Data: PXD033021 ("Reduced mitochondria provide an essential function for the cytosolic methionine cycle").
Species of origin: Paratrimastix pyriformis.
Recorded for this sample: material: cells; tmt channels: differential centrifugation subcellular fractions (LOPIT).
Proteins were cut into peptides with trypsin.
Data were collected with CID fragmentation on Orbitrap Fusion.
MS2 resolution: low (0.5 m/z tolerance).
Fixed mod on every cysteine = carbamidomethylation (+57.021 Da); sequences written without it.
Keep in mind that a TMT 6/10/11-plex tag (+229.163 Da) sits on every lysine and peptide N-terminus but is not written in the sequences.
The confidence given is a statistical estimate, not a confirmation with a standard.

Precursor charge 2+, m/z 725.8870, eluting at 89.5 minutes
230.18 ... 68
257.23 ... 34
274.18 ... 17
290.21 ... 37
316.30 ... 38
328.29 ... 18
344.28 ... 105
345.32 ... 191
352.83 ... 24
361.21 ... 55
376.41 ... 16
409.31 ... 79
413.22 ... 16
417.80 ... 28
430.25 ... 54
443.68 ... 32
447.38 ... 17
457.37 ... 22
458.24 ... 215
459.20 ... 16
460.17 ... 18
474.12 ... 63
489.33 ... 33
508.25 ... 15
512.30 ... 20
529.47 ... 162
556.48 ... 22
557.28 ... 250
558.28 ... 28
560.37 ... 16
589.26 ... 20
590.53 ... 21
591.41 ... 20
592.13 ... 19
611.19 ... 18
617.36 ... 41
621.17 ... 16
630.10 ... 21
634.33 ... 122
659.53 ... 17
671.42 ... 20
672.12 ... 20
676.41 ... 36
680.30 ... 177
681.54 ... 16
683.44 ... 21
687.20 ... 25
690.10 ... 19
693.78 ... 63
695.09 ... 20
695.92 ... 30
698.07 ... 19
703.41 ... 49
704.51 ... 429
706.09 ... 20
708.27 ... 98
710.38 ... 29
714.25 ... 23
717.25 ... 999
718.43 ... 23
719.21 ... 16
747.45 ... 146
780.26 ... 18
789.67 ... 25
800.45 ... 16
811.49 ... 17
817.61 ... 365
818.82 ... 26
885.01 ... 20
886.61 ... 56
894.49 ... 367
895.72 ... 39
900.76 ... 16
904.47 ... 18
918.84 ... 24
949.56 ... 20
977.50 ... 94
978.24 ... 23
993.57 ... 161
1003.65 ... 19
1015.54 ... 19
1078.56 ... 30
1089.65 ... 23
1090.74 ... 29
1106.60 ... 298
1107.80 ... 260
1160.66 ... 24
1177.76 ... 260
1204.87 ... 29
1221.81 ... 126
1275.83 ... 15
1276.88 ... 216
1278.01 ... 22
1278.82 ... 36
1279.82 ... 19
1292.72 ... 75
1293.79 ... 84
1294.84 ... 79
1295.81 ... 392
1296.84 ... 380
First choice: NNVFLCEAVR 99%
Modified residues: only the fixed ones
Formula: C60[13C]4H104N17[15N]O18S
Error: -0.5 ppm
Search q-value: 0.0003
Protein's organism: Paratrimastix pyriformis
Ions assigned:
257.23 y2-17
316.30 a1
344.28 b1
345.32 y3
430.25 a2
457.37 y4-17
458.24 b2
459.20 b2 M+1
529.47 a3
557.28 b3
558.28 b3 M+1
617.36 y5-17
634.33 y5
676.41 a4
704.51 b4
717.25 p-18^2
747.45 y6
817.61 b5
894.49 y7
949.56 a6
977.50 b6
993.57 y8
1106.60 b7
1160.66 b8-17
1177.76 b8
1276.88 b9
1278.01 b9 M+1